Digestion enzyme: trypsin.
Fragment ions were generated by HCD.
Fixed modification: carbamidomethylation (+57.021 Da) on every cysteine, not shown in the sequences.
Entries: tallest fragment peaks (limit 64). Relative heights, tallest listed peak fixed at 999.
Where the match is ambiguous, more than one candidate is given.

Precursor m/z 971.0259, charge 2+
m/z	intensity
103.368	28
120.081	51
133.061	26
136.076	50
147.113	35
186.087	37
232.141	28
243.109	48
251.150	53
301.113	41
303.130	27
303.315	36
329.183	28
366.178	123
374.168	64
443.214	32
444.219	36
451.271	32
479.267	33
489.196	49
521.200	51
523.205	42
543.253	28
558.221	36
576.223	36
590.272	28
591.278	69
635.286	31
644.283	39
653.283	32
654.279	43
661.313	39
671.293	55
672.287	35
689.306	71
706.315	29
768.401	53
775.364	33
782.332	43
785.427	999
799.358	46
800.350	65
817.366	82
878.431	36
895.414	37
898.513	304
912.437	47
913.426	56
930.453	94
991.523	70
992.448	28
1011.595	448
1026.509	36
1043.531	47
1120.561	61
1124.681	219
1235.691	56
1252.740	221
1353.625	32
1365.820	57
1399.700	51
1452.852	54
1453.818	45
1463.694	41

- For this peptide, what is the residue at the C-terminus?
  The residue is arginine (R).

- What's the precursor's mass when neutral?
  In daltons, 1940.037, from (m/z − 1.00728) × 2.

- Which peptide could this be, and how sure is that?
  1. TSNADSLQIIIPQSQLGR: almost certain, 99%

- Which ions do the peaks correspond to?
  - internal NA, 186.087
- y2, 232.141
- internal NAD, 301.113
- b3, 303.130
- internal SLQ, 329.183
- b4, 374.168
- b5, 489.196
- b6-H2O, 558.221
- b6, 576.223
- a7, 661.313
- b7-H2O, 671.293
- b7-NH3, 672.287
- b7, 689.306
- y7-NH3, 768.401
- y7, 785.427
- b8-H2O, 799.358
- b8-NH3, 800.350
- b8, 817.366
- y8, 898.513
- b9-H2O, 912.437
- b9-NH3, 913.426
- b9, 930.453
- y9, 1011.595
- b10-NH3, 1026.509
- b10, 1043.531
- y10, 1124.681
- y11, 1252.740
- y12, 1365.820
- y13, 1452.852

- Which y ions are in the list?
  y2, y7, y8, y9, y10, y11, y12 and y13.

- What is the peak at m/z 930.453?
  For m/z 930.453, the assignment is b9: the first 9 residues (TSNADSLQI), charge 1+.

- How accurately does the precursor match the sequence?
  Against the calculated m/z of 971.0236, the error is +2.3 ppm.